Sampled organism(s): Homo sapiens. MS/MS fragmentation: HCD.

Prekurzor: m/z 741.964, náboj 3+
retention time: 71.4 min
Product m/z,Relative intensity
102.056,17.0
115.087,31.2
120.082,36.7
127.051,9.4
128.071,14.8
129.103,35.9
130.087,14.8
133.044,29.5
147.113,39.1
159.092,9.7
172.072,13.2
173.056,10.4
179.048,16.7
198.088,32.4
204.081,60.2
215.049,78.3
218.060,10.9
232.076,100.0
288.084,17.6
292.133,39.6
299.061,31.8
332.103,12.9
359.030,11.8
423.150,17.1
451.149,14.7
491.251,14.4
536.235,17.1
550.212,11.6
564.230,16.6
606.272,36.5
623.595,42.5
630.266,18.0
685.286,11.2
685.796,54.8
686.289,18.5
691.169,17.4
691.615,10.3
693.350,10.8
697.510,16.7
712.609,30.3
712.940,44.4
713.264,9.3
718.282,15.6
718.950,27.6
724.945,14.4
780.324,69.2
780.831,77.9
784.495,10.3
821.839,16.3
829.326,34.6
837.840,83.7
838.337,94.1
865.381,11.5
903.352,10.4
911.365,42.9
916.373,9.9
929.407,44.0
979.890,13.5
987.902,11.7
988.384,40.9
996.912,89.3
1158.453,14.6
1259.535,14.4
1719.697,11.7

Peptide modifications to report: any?
Yes, modified as follows: carbamidomethylation on C2.

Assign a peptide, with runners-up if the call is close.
{"AC[+57.0215]GNFDGDQTNDWHDSQEK": "99%"}

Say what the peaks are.
immonium E at 102.056; immonium F at 120.082; y1-H2O+ at 129.103; y1-NH3+ at 130.087; immonium C(cam) at 133.044; y1+ at 147.113; immonium W at 159.092; int(GN) at 172.072; int(DG) at 173.056; a2+ at 204.081; int(C[+57.0215]G) at 218.060; b2+ at 232.076; int(DGD) at 288.084; int(C[+57.0215]GN) at 332.103; y4+ at 491.251; b5+ at 550.212; y5+ at 606.272; y10++ at 630.266; y11-H2O++ at 685.286; y11-NH3++ at 685.796; y18+++ at 718.282; y13++ at 780.324; y13++ 13C at 780.831; y14-NH3++ at 829.326; y14++ at 837.840; y14++ 13C at 838.337; y15++ at 911.365; y7+ at 929.407; y17-H2O++ at 987.902; y17-NH3++ at 988.384; y17++ at 996.912; y10+ at 1259.535